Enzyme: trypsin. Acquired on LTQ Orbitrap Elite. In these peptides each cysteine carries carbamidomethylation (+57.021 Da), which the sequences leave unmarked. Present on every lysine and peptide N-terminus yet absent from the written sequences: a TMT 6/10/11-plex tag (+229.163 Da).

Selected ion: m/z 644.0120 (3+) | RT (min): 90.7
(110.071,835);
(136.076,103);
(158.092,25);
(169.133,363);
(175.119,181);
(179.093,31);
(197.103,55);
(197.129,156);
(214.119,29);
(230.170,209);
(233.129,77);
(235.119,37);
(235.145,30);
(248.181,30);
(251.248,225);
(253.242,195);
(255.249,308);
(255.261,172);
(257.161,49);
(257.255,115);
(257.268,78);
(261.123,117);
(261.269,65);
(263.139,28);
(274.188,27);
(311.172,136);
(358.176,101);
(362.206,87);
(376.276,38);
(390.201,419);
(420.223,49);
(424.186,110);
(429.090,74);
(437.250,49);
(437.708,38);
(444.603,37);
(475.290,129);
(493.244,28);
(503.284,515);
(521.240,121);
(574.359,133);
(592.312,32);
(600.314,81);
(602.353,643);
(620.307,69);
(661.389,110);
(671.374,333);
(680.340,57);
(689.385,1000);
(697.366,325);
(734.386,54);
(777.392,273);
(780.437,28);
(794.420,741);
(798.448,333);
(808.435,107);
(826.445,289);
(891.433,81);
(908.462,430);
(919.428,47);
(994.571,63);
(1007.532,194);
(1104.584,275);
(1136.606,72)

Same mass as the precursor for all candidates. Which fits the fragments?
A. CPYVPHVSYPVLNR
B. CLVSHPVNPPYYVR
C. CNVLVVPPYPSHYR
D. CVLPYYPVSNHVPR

B
Matches (b and y ions) = 2 for A, 15 for B, 3 for C and 4 for D.

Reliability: 99%
Fragment ions: [(175.12, "y1"), (274.19, "y2"), (437.25, "y3"), (600.31, "y4"), (697.37, "y5"), (794.42, "y6"), (908.46, "y7"), (1007.53, "y8"), (1104.58, "y9"), (390.20, "b1"), (503.28, "b2"), (602.35, "b3"), (689.39, "b4"), (826.45, "b5"), (1136.61, "b8"), (158.09, "y1-NH3"), (257.16, "y2-NH3"), (420.22, "y3-NH3"), (680.34, "y5-NH3"), (777.39, "y6-NH3"), (891.43, "y7-NH3"), (671.37, "b4-H2O"), (808.44, "b5-H2O"), (362.21, "a1"), (475.29, "a2"), (574.36, "a3"), (661.39, "a4"), (798.45, "a5"), (169.13, "int(PV-CO)"), (197.13, "int(PV)"), (214.12, "int(VN)"), (233.13, "int(PY-CO)"), (235.12, "int(HP)"), (235.15, "int(YV-CO)"), (261.12, "int(PY)"), (263.14, "int(YV)"), (311.17, "int(PVN)"), (358.18, "int(PPY)"), (424.19, "int(PYY)"), (521.24, "int(PPYY)"), (620.31, "int(PPYYV)"), (110.07, "Imm-H"), (136.08, "Imm-Y"), (230.17, "whole tag")]